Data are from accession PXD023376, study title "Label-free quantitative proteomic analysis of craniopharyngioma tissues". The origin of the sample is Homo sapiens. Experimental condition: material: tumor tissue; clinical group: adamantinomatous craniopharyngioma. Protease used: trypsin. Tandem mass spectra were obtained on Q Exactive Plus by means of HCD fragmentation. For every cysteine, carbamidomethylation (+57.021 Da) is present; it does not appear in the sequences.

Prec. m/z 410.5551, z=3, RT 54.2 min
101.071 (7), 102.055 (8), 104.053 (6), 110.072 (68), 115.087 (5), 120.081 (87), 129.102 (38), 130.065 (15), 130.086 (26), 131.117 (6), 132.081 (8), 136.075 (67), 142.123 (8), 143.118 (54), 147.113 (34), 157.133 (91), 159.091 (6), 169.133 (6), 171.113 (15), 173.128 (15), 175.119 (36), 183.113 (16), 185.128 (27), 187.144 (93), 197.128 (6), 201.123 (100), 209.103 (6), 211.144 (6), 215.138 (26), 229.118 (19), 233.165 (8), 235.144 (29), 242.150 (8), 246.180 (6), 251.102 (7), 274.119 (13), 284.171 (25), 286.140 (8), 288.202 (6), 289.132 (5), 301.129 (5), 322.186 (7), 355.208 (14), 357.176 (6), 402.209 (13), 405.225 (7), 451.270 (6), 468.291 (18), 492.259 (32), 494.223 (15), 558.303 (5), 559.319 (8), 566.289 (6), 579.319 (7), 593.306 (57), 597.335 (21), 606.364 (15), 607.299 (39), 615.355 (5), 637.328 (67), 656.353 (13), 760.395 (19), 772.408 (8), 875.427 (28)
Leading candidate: LAGLDYELAHK
Confidence in the match: confident
Next best: none
Formula: C56H88N14O17
Calculated mass: 1228.6452 Da
Mass error: -1.4 ppm
Intensity explained: 37%
Backbone bonds with an ion: 9 of 10
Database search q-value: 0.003
Source protein: Signal peptide, CUB and EGF-like domain-containing protein 3 (SCUBE3, Q8IX30)
Residues: 600-610
Neutral mass: 1228.643 Da
Stretches of unproven order: L1-A2
Fragment matches:
101.071 7 ?
102.055 8 Imm-E
104.053 6 ?
110.072 68 Imm-H
115.087 5 ?
120.081 87 ?
129.102 38 y1-H2O+
130.065 15 ?
130.086 26 y1-NH3+
131.117 6 ?
132.081 8 ?
136.075 67 Imm-Y
142.123 8 ?
143.118 54 ?
147.113 34 y1+
157.133 91 a2+
159.091 6 ?
169.133 6 ?
171.113 15 ?
173.128 15 ?
175.119 36 ?
183.113 16 ?
185.128 27 b2+
187.144 93 ?
197.128 6 ?
201.123 100 ?
209.103 6 ?
211.144 6 ?
215.138 26 ?
229.118 19 ?
233.165 8 ?
235.144 29 ?
242.150 8 b3+
246.180 6 ?
251.102 7 ?
274.119 13 ?
284.171 25 y2+
286.140 8 internal GLD
288.202 6 ?
289.132 5 ?
301.129 5 ?
322.186 7 internal LAH
355.208 14 y3+
357.176 6 internal AGLD
402.209 13 ?
405.225 7 ?
451.270 6 y4-NH3+
468.291 18 y4+
492.259 32 ?
494.223 15 ?
558.303 5 ?
559.319 8 ?
566.289 6 ?
579.319 7 y5-H2O+
593.306 57 ?
597.335 21 y5+
606.364 15 ?
607.299 39 ?
615.355 5 ?
637.328 67 ?
656.353 13 ?
760.395 19 y6+
772.408 8 ?
875.427 28 y7+